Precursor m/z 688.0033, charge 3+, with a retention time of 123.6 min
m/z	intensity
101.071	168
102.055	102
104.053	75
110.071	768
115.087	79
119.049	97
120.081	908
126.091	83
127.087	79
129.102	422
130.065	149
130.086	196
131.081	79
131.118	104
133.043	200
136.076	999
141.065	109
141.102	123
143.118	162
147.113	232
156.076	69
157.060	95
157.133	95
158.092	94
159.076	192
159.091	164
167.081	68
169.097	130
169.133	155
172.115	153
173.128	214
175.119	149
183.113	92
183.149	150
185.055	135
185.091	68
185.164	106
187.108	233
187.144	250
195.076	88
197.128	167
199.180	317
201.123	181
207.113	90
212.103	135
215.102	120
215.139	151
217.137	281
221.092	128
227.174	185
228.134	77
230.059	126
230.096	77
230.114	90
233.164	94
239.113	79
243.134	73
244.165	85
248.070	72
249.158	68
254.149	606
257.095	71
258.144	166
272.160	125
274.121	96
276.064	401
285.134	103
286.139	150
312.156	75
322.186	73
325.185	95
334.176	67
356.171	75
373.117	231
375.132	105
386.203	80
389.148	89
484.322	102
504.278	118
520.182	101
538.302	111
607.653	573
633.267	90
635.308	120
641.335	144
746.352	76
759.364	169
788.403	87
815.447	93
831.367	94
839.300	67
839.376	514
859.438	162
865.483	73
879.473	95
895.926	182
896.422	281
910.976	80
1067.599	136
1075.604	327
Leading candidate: ASLLC(cam)DVDDTLAFHTQQK
How sure: 0.99
Molecular formula: C88H140N24O31S
Error: +2.1 ppm
Share of listed intensity explained: 38%
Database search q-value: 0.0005
Species: Brugia malayi
Fragment ions: 101.071 imm Q, 110.071 imm H, 120.081 imm F, 129.102 y1-H2O, 130.086 y1-NH3, 131.081 a2, 133.043 imm C(cam), 141.065 b2-H2O, 147.113 y1, 159.076 b2, 244.165 a3, 254.149 b3-H2O, 258.144 y2-NH3, 272.160 b3, 356.171 AFH internal, 375.132 C(cam)DV internal, 386.203 y3-NH3, 389.148 LC(cam)D internal, 504.278 y4, 635.308 y16+++, 641.335 y5, 759.364 b7, 788.403 y6, 839.376 y14++, 859.438 y7, 895.926 y15++, 896.422 y15++ isotope

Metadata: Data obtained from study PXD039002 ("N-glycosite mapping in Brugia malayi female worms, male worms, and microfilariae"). Origin (species): Brugia malayi. Proteins were proteolysed with trypsin. Fragment spectra were generated by HCD and measured on Q Exactive.